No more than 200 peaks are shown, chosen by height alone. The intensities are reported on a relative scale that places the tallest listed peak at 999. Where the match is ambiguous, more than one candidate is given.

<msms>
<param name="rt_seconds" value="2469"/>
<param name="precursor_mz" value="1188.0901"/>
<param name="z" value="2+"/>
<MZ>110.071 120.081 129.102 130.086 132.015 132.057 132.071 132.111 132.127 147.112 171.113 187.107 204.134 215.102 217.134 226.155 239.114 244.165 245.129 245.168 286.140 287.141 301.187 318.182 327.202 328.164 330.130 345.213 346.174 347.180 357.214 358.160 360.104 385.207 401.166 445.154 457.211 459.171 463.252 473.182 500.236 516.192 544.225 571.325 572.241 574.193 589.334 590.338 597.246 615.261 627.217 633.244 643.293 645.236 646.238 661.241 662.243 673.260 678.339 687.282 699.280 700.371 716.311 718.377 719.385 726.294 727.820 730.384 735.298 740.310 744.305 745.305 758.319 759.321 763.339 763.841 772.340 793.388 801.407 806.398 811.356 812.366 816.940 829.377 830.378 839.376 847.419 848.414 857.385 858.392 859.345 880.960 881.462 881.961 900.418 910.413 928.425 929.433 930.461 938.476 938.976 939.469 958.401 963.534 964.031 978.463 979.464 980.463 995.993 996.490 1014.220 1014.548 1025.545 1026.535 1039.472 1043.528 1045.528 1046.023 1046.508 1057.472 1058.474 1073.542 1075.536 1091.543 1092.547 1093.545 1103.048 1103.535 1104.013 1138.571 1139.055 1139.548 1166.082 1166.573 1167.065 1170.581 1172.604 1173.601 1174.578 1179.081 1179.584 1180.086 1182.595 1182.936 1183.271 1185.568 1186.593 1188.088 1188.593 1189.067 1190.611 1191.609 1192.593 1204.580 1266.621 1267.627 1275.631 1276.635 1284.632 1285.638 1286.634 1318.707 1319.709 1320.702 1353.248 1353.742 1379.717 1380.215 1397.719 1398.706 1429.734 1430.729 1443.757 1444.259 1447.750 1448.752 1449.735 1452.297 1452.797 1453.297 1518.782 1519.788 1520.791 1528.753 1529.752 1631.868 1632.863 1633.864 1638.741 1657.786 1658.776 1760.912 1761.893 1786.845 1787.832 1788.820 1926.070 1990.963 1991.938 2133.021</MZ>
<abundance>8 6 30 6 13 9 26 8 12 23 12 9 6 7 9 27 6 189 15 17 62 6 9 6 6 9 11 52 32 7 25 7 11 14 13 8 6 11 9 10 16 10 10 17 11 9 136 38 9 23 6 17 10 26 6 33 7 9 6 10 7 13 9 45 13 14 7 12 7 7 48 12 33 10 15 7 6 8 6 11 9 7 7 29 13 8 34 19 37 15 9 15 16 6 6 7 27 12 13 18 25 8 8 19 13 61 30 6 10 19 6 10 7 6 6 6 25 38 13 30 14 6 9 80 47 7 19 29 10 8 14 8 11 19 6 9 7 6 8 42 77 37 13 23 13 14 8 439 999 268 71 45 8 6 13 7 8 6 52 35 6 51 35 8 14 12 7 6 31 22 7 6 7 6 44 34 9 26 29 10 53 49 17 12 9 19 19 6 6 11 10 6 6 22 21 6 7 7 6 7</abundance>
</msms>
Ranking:
1. VADVDDELAEKVLMEEPFTPK: 0.99
PTMs: none
Calculated mass: 2374.1614 Da
Share of listed intensity explained: 74%
From protein: Elongation factor G (fusA, B2UMU2)
Location: 241-261
Measured neutral mass: 2374.166 Da
Fragment annotation:
120.081: imm(F)
129.102: y1-18
130.086: y1-17
147.112: y1
171.113: b2
187.107: internal-DV-28
215.102: internal-DV
217.134: internal-PF-28
226.155: y2-18
244.165: y2
245.129: internal-PF
245.168: y2+i
286.140: b3
287.141: b3+i
327.202: y3-18
328.164: internal-PFT-18
330.130: internal-DVD
345.213: y3
346.174: internal-PFT
347.180: internal-PFT+i
357.214: a4
358.160: internal-DEL
360.104: internal-DDE
385.207: b4
401.166: internal-ADVD
445.154: internal-DVDD
459.171: internal-VDDE
500.236: b5
571.325: y5-18
589.334: y5
590.338: y5+i
597.246: b6-18
615.261: b6
700.371: y6-18
716.311: a7
718.377: y6
719.385: y6+i
726.294: b7-18
744.305: b7
745.305: b7+i
839.376: b8-18
847.419: y7
857.385: b8
858.392: b8+i
880.960: y15^2
881.462: y15^2+i
881.961: y15^2+2i
910.413: b9-18
928.425: b9
929.433: b9+i
938.476: y16^2
938.976: y16^2+i
978.463: y8
979.464: y8+i
980.463: y8+2i
995.993: y17^2
996.490: y17^2+i
1045.528: y18^2
1046.023: y18^2+i
1057.472: b10
1058.474: b10+i
1073.542: y9-18
1091.543: y9
1092.547: y9+i
1093.545: y9+2i
1172.604: y10-18
1173.601: y10-18+i
1179.081: prec-18^2
1179.584: prec-17^2
1180.086: prec-17^2+i
1185.568: b11
1188.088: prec^2
1188.593: prec^2+i
1190.611: y10
1191.609: y10+i
1266.621: b12-18
1267.627: b12-18+i
1284.632: b12
1285.638: b12+i
1286.634: b12+2i
1318.707: y11
1319.709: y11+i
1320.702: y11+2i
1379.717: b13-18
1397.719: b13
1429.734: y12-18
1430.729: y12-18+i
1447.750: y12
1448.752: y12+i
1518.782: y13
1519.788: y13+i
1520.791: y13+2i
1528.753: b14
1529.752: b14+i
1631.868: y14
1632.863: y14+i
1633.864: y14+2i
1657.786: b15
1658.776: b15+i
1760.912: y15
1786.845: b16
1990.963: y17

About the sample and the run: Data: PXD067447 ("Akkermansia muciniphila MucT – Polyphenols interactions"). The sample derives from Akkermansia muciniphila ATCC BAA-835. The proteins had been digested by trypsin. Instrument: Orbitrap Exploris 480 (fragmentation by HCD).